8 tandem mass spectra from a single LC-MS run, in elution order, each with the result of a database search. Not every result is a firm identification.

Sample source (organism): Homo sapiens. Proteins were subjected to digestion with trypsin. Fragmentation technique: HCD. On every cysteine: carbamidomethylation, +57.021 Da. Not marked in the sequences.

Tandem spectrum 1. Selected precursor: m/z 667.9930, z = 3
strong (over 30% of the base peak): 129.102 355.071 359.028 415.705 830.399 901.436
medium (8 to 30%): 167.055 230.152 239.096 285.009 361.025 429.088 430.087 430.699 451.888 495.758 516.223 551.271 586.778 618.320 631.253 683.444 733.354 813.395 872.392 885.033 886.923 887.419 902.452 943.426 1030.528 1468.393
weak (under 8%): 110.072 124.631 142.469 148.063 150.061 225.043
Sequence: TKSQYHDLQAPDNQQTK (fairly high)
Mods: none; Chemical formula: C84H132N26O31; Precursor error: +1.0 ppm; Matched intensity: 52%; Neutral mass: 2000.957 Da
Peak assignments: y7 (830.40), y1-H2O (129.10), y8 (901.44), y7^2+ (415.71), y15^2+ M+1 (887.42), b9^2+ (551.27), y15^2+ (886.92), b7^2+ (430.70), y5 (618.32), y6 (733.35), internal-SQYH (516.22), b2 (230.15), b10^2+ (586.78), immonium H (110.07)

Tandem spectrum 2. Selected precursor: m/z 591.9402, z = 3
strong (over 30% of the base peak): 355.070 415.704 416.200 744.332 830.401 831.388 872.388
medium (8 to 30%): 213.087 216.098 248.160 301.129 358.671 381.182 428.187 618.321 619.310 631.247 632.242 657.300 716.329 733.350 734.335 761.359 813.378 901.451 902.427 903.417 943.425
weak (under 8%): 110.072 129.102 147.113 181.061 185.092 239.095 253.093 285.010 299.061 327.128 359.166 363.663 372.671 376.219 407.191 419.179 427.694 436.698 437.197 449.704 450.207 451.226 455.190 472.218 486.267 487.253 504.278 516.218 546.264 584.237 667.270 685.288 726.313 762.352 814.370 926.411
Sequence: SQYHDLQAPDN[Deamidated]QQTK (high)
Mods: deamidation on N11; Chemical formula: C74H112N22O29; Precursor error: +1.2 ppm; Matched intensity: 65%; Neutral mass: 1772.799 Da
Peak assignments: y7 (831.39), y7^2+ (416.20), b7 (872.39), b6 (744.33), y6 (734.34), b5 (631.25), b8 (943.43), y8 (902.43), y5 (619.31), b2 (216.10), y6-H2O (716.33), y7-H2O (813.38), y6-H2O^2+ (358.67), b7-NH3^2+ (428.19), internal-PD (213.09), internal-YH (301.13), y2 (248.16), b8-NH3 (926.41), immonium H (110.07), internal-HD (253.09), y7-H2O^2+ (407.19), y4-NH3 (487.25), b7^2+ M+1 (437.20), y7-NH3 (814.37), b4 (516.22), y4 (504.28), b7^2+ (436.70), y1-H2O (129.10), b6^2+ (372.67), y1 (147.11), b7-H2O^2+ (427.69), b8^2+ (472.22), y3 (376.22), y4-H2O (486.27), internal-PD-CO (185.09), b6-H2O (726.31), b6-H2O^2+ (363.66)

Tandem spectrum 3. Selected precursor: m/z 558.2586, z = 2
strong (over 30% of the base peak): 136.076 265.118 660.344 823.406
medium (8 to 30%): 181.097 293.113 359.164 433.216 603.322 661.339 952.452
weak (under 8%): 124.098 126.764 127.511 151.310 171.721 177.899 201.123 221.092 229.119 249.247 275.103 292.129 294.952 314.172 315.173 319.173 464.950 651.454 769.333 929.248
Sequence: YQ[Deamidated]YGGLNSGR (high)
Mods: deamidation on Q2; Chemical formula: C48H70N14O17; Precursor error: -1.5 ppm; Matched intensity: 76%; Neutral mass: 1114.503 Da
Peak assignments: y8 (823.41), immonium Y (136.08), y7 (660.34), a2 (265.12), b2 (293.11), y9 (952.45), y6 (603.32), y4 (433.22), b2-H2O (275.10), y3 (319.17), internal-YG (221.09)

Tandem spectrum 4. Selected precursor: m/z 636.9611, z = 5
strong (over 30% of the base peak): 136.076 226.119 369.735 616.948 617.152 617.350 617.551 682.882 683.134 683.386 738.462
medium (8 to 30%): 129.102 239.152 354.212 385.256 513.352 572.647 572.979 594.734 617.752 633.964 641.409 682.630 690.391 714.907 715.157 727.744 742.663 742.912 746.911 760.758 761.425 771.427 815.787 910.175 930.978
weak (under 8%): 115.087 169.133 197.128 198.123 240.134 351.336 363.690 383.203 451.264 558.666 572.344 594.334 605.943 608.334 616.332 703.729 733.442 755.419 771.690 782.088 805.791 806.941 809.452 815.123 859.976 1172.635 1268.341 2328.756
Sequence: VPQKPERPPLPPKPQFLN[Deamidated]SGAYPQKPLR (very low); alternatively VPQKPERPPLPPKPQFLNSGAYPQKPLR as its M+1 isotope (very low); alternatively VPQ[Deamidated]KPERPPLPPKPQFLNSGAYPQKPLR (very low); alternatively VPQKPERPPLPPKPQ[Deamidated]FLNSGAYPQKPLR (very low)
Neutral mass: 3179.769 Da
Peak assignments (first sequence): y6 (738.46), immonium Y (136.08), y6^2+ (369.74), y3 (385.26), b21^3+ (760.76), internal-PQK (354.21), y15^3+ (572.98), y4 (513.35), y24^3+ (910.18), y5 (641.41), internal-PERPPL (690.39), a2 (169.13), b22^3+ (815.12), y11^2+ (616.33), internal-PER (383.20), b2 (197.13), y7^2+ (451.26)

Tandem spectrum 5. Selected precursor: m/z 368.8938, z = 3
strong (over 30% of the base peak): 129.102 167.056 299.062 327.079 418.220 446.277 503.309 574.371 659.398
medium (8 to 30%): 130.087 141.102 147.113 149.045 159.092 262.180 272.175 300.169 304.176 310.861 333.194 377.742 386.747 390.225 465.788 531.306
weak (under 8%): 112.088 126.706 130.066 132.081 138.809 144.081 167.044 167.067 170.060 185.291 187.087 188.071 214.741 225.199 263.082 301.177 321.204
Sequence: RFNIKLWK (high)
Mods: none; Chemical formula: C54H85N15O10; Precursor error: -0.7 ppm; Matched intensity: 59%; Neutral mass: 1103.660 Da
Peak assignments: b3 (418.22), y1-H2O (129.10), a4 (503.31), y3 (446.28), b5 (659.40), y4 (574.37), immonium W (159.09), y2 (333.19), b4 (531.31), y1 (147.11), a3 (390.23), y1-NH3 (130.09), b2 (304.18), b6^2+ (386.75), b6-H2O^2+ (377.74), b2-NH3^2+ (144.08), immonium R-NH3 (112.09)

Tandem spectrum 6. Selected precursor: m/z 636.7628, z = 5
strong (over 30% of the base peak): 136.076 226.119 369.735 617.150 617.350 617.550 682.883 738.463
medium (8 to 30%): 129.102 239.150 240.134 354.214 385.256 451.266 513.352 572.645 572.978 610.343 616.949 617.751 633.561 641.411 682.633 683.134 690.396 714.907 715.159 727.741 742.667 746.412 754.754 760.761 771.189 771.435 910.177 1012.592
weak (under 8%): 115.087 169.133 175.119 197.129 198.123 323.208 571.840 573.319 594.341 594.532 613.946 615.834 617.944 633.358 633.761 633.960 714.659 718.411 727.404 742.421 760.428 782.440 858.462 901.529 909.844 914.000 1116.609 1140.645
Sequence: VPQKPERPPLPPKPQFLNSGAYPQKPLR (fairly high)
Mods: none; Chemical formula: C148H235N41O37; Precursor error: +0.3 ppm; Matched intensity: 65%; Neutral mass: 3178.778 Da
Peak assignments: y27^5+ M+2 (617.35), y27^5+ M+1 (617.15), y6 (738.46), y6^2+ (369.74), y27^5+ M+3 (617.55), immonium Y (136.08), y27^5+ (616.95), y3 (385.26), y4 (513.35), b21^3+ M+1 (760.76), parent-NH3^5+ M+1 (633.56), y24^3+ M+1 (910.18), y5 (641.41), internal-PQK (354.21), y15^3+ M+1 (572.98), y7^2+ (451.27), internal-PERPPL (690.40), y15^3+ (572.65), parent-NH3^5+ M+2 (633.76), y7 (901.53), parent-NH3^5+ M+3 (633.96), y15^2+ (858.46), a2 (169.13), b21^3+ (760.43), y11^2+ (615.83), internal-PPK (323.21), parent-NH3^5+ (633.36), b2 (197.13), y24^3+ (909.84), y21^3+ (782.44), y16-NH3^2+ (914.00), b10^2+ (571.84), y10 (1116.61), y1 (175.12)

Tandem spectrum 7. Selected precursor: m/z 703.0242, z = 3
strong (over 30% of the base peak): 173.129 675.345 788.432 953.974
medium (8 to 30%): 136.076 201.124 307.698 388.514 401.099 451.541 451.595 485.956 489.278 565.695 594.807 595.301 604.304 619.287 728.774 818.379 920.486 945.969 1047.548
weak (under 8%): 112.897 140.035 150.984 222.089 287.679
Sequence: SLSSSSRNIQQMLADSINR (fairly high)
Mods: none; Chemical formula: C84H147N29O32S; Precursor error: +1.0 ppm; Matched intensity: 62%; Neutral mass: 2106.051 Da
Peak assignments: a2 (173.13), y17^2+ (953.97), y6 (675.35), y7 (788.43), y4 (489.28), y5 (604.30), b2 (201.12), b11^2+ (594.81)

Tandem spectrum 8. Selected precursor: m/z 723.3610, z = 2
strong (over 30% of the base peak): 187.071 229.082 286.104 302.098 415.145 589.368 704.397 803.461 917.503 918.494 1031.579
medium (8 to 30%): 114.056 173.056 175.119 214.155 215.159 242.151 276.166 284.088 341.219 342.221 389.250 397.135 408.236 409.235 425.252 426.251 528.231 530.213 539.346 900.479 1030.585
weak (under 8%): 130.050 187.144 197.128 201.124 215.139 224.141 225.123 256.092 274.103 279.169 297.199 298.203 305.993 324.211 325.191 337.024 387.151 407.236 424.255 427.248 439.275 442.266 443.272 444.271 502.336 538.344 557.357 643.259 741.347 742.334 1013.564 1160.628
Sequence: [Carbamyl]-ADGELNVDSLITR (fairly high)
Mods: carbamylation on the N-terminus; Chemical formula: C59H100N18O24; Precursor error: -5.8 ppm; Matched intensity: 35%; Neutral mass: 1444.707 Da
Peak assignments: y6 (704.40), internal-DGE (302.10), y5 (589.37), y7 (803.46), y8 (917.50), y2 (276.17), y9 (1030.59), y1 (175.12), internal-DGE-H2O (284.09), y3 (389.25), y8-NH3 (900.48), y4 (502.34), y9-NH3 (1013.56), b7 (742.33), b6 (643.26)